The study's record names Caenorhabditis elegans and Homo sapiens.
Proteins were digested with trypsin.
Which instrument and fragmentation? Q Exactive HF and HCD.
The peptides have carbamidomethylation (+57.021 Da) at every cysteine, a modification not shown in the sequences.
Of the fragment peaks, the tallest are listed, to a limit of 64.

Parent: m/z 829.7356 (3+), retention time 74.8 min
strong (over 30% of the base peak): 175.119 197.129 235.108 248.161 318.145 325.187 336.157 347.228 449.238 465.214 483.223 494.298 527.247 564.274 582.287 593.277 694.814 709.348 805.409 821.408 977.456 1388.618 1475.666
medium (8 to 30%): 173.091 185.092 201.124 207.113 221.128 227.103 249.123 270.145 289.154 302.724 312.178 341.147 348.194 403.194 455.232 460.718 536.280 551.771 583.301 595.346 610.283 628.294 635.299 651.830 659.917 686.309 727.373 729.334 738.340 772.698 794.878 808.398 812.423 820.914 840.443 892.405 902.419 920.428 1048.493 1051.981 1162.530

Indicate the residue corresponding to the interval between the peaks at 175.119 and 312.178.
Delta = 137.059; match: histidine (H) (residue mass 137.059).

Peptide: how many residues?
A total of 24 residues.

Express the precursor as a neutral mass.
2486.185 Da, from (m/z − 1.00728) × 3.

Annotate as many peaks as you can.
175.119 y1 +R | 312.178 y2 +H | 449.238 y3 +H | 564.274 y4 +D | 635.299 y5 +A | 805.409 y7 +GL | 920.428 y8 +N(deam) | 460.718 y8++ | 977.456 y9 +G | 1048.493 y10 +A | 1162.530 y11 +N | 1388.618 y13 +PE | 694.814 y13++ | 1475.666 y14 +S | 738.340 y14++ | 794.878 y15++ +I | 173.091 b2 +TA | 270.145 b3 +P | 902.419 y8-H2O | 686.309 y13-NH3++ | 729.334 y14-H2O++ | 325.187 PVQ internal | 341.147 PEN internal | 527.247 PVQSD internal | 628.294 PVQSDT internal

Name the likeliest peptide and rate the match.
TAPVQSDTVISPENAGN(deam)GLADHHR
Assignment confidence: 98%